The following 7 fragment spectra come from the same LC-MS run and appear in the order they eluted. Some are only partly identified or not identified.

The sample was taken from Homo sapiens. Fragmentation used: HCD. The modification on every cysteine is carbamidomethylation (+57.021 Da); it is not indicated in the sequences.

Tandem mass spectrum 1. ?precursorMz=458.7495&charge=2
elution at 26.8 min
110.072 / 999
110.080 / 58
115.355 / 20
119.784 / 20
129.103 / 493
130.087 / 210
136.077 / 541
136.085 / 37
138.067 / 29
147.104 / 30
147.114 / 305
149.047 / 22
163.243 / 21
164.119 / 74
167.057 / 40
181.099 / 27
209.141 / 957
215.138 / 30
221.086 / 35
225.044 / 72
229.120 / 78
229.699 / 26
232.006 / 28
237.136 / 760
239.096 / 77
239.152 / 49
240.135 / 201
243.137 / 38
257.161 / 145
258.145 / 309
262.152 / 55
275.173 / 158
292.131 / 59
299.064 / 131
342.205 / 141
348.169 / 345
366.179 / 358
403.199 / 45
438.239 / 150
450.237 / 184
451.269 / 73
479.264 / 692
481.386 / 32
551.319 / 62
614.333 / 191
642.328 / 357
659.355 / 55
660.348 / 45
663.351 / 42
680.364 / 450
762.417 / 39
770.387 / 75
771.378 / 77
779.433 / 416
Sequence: HVELYQK (firm, 99%)
Assigned peaks:
147.114	y(1)
275.173	y(2)
438.239	y(3)
551.319	y(4)
680.364	y(5)
779.433	y(6)
237.136	b(2)
366.179	b(3)
479.264	b(4)
240.135	b(4)^2
642.328	b(5)
770.387	b(6)
129.103	y(1)-H2O
130.087	y(1)-NH3
257.161	y(2)-H2O
258.145	y(2)-NH3
348.169	b(3)-H2O
209.141	a(2)
451.269	a(4)
614.333	a(5)
450.237	precursor-NH3^2
215.138	internal EL-CO
229.120	internal VE
243.137	internal EL
292.131	internal YQ
342.205	internal VEL
110.072	immonium H
136.077	immonium Y

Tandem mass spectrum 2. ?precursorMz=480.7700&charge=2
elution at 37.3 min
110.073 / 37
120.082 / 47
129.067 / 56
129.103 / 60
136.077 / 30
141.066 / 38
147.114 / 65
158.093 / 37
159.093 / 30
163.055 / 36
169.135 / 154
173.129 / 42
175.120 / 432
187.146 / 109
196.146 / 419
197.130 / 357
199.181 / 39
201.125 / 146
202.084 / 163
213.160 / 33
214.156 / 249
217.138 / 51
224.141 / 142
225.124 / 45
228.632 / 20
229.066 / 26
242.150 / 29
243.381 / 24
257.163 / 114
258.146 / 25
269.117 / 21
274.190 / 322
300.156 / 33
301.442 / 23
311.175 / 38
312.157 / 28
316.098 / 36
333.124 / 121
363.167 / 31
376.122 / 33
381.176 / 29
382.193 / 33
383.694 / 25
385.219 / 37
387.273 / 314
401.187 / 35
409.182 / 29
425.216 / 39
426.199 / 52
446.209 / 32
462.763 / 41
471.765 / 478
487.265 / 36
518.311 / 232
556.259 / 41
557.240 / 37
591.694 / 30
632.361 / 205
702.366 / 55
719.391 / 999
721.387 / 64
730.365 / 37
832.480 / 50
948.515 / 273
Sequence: QLSNMIVR (firm, 99%)
Assigned peaks:
175.120	y(1)
274.190	y(2)
387.273	y(3)
518.311	y(4)
632.361	y(5)
719.391	y(6)
832.480	y(7)
242.150	b(2)
158.093	y(1)-NH3
257.163	y(2)-NH3
702.366	y(6)-NH3
224.141	b(2)-H2O
225.124	b(2)-NH3
311.175	b(3)-H2O
312.157	b(3)-NH3
425.216	b(4)-H2O
426.199	b(4)-NH3
556.259	b(5)-H2O
557.240	b(5)-NH3
214.156	a(2)
471.765	precursor-H2O^2
173.129	internal LS-CO
201.125	internal LS
202.084	internal SN
213.160	internal IV
333.124	internal SNM
446.209	internal LSNM

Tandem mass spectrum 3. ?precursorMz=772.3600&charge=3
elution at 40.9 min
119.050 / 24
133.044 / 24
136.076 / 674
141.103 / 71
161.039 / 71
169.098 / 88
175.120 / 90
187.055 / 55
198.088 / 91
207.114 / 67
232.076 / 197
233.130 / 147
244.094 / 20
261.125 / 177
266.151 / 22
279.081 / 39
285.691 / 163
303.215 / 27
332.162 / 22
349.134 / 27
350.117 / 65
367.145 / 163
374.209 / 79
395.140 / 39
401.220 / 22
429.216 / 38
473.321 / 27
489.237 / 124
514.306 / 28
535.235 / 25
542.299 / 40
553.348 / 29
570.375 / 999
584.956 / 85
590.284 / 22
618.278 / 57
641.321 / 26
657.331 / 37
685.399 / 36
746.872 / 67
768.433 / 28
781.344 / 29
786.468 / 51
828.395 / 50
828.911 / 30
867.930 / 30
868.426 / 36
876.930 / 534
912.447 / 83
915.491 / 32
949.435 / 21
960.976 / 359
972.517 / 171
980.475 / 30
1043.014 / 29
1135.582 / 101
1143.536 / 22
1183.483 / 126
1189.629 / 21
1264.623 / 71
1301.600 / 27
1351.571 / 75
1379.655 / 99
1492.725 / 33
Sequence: CAYPAPYLDEYGETDPGLKR (firm, 99%)
Assigned peaks:
175.120	y(1)
303.215	y(2)
473.321	y(4)
570.375	y(5)
285.691	y(5)^2
685.399	y(6)
915.491	y(8)
972.517	y(9)
1135.582	y(10)
1264.623	y(11)
1379.655	y(12)
1492.725	y(13)
746.872	y(13)^2
876.930	y(15)^2
912.447	y(16)^2
960.976	y(17)^2
232.076	b(2)
395.140	b(3)
553.348	y(5)-NH3
768.433	y(7)-H2O
867.930	y(15)-H2O^2
133.044	a(1)
367.145	a(3)
141.103	internal PA-CO
169.098	internal PA
233.130	internal YP-CO
261.125	internal YP
266.151	internal PAP
332.162	internal AYP
374.209	internal PYL
429.216	internal YPAP
489.237	internal PYLD
542.299	internal PAPYL
618.278	internal PYLDE
657.331	internal PAPYLD
781.344	internal PYLDEY
136.076	immonium Y
868.426	y(15)-H2O^2 13C

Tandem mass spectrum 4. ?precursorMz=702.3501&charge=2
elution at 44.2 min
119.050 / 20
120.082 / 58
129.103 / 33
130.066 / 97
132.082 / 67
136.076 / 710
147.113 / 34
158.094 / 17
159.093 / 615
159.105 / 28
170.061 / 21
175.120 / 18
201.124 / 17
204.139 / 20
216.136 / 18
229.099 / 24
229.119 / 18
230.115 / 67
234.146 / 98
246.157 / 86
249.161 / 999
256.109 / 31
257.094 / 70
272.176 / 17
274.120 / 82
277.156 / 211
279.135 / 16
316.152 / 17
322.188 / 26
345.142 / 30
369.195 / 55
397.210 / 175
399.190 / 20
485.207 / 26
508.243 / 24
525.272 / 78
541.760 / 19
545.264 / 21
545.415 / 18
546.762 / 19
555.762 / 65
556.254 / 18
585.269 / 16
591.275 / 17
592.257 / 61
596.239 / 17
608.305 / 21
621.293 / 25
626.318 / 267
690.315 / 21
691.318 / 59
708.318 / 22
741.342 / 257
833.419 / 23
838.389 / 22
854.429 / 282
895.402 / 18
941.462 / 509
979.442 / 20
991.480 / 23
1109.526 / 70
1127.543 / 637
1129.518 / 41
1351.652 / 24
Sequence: YIWSLDTQYSK (firm, 99%)
Assigned peaks:
147.113	y(1)
234.146	y(2)
397.210	y(3)
525.272	y(4)
626.318	y(5)
741.342	y(6)
854.429	y(7)
941.462	y(8)
1127.543	y(9)
277.156	b(2)
129.103	y(1)-H2O
216.136	y(2)-H2O
508.243	y(4)-NH3
608.305	y(5)-H2O
1109.526	y(9)-H2O
555.762	y(9)-NH3^2
249.161	a(2)
201.124	internal SL
229.119	internal LD
230.115	internal TQ
256.109	internal WS-H2O
274.120	internal WS
316.152	internal SLD
345.142	internal DTQ
136.076	immonium Y
159.093	immonium W

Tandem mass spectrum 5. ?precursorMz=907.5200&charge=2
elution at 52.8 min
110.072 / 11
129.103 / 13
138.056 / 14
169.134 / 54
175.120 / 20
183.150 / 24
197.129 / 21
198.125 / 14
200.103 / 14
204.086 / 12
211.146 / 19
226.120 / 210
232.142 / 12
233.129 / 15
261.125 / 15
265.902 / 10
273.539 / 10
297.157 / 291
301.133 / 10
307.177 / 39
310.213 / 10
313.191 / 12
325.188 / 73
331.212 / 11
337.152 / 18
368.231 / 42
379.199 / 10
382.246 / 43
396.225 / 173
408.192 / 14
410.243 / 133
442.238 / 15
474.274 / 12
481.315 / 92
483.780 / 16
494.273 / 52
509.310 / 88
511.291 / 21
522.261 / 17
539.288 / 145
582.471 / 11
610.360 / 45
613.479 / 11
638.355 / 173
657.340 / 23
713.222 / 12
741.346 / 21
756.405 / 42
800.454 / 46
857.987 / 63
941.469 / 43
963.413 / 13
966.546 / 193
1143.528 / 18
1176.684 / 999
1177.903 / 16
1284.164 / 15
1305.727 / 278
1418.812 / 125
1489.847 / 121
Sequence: VPQALEPLPIVYYVGR (firm, 99%)
Assigned peaks:
175.120	y(1)
232.142	y(2)
331.212	y(3)
494.273	y(4)
657.340	y(5)
756.405	y(6)
966.546	y(8)
483.780	y(8)^2
1176.684	y(10)
1305.727	y(11)
1418.812	y(12)
1489.847	y(13)
857.987	y(15)^2
197.129	b(2)
325.188	b(3)
396.225	b(4)
509.310	b(5)
638.355	b(6)
800.454	y(14)-H2O^2
307.177	b(3)-H2O
379.199	b(4)-NH3
169.134	a(2)
368.231	a(4)
481.315	a(5)
610.360	a(6)
183.150	internal PL-CO
198.125	internal PQ-CO
200.103	internal QA
211.146	internal PL
226.120	internal PQ
297.157	internal PQA
310.213	internal PIV
313.191	internal QAL
410.243	internal PQAL
539.288	internal IVYY

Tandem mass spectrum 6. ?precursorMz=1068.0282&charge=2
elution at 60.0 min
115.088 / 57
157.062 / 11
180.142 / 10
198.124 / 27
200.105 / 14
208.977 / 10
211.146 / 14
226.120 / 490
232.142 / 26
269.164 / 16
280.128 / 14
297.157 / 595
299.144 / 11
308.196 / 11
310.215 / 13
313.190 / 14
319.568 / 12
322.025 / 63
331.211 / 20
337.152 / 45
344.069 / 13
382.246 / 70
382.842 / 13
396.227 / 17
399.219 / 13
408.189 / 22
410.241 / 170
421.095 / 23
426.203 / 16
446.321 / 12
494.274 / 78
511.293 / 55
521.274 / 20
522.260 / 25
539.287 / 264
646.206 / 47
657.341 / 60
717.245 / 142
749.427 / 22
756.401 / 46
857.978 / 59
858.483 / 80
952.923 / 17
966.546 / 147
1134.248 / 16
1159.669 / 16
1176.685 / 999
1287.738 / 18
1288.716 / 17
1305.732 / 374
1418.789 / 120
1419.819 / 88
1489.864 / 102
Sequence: CCVPQ(+0.98)ALEPLPIVYYVGR (tentative, 45%) or CCVPQALEPLPIVYYVGR selected as M+1 (tentative, 45%)
Deamidation and a 13C precursor both add about 1 Da.
Assigned peaks for the first candidate:
232.142	y(2)
331.211	y(3)
494.274	y(4)
657.341	y(5)
756.401	y(6)
966.546	y(8)
1176.685	y(10)
1305.732	y(11)
1489.864	y(13)
858.483	y(15)^2
1159.669	y(10)-NH3
1287.738	y(11)-H2O
1288.716	y(11)-NH3
211.146	internal PL
308.196	internal PLP
310.215	internal PIV
426.203	internal VYY
539.287	internal IVYY

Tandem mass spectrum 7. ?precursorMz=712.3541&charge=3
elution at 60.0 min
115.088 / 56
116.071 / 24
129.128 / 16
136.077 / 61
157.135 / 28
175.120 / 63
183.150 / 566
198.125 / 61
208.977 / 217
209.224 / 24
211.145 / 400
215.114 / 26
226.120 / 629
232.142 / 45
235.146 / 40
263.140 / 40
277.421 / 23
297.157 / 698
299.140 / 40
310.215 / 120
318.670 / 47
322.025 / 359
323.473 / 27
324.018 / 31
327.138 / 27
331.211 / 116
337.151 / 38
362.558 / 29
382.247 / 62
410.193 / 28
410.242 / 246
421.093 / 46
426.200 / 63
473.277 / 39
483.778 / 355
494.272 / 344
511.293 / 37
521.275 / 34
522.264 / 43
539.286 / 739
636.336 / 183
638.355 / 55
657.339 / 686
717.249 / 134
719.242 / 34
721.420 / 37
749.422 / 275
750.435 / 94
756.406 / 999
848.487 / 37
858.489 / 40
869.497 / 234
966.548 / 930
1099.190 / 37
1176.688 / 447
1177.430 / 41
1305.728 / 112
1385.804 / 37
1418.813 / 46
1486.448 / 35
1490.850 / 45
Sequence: CCVPQ(+0.98)ALEPLPIVYYVGR (tentative, 50%) or CCVPQALEPLPIVYYVGR selected as M+1 (tentative, 40%)
Deamidation and a 13C precursor both add about 1 Da.
Assigned peaks for the first candidate:
175.120	y(1)
232.142	y(2)
331.211	y(3)
494.272	y(4)
657.339	y(5)
756.406	y(6)
869.497	y(7)
966.548	y(8)
483.778	y(8)^2
1176.688	y(10)
1305.728	y(11)
1418.813	y(12)
215.114	y(2)-NH3
183.150	internal PL-CO
211.145	internal PL
235.146	internal VY-CO
263.140	internal VY
299.140	internal YY-CO
310.215	internal PIV
327.138	internal YY
473.277	internal PIVY
539.286	internal IVYY
136.077	immonium Y